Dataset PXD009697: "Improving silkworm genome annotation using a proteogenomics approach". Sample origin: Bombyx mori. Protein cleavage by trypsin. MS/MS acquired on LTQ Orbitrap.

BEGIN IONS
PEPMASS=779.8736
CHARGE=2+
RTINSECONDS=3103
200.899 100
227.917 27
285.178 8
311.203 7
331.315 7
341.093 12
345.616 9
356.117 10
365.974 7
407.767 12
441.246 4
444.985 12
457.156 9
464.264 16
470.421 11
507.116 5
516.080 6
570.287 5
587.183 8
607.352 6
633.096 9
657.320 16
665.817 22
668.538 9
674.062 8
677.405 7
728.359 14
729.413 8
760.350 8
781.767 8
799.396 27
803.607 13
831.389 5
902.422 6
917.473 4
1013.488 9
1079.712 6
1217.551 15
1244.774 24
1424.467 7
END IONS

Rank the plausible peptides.
IDIGM(+15.99)DVAASEFFK
Confidence in the match: 0.99

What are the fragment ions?
441.246 y(3); 570.287 y(4); 657.320 y(5); 728.359 y(6); 799.396 y(7); 1013.488 y(9); 1217.551 y(11); 665.817 y(12) 2+; 760.350 b(7); 831.389 b(8); 902.422 b(9)

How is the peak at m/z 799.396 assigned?
m/z 799.396 is labelled y(7), which refers to the last 7 residues (AASEFFK), charge 1+.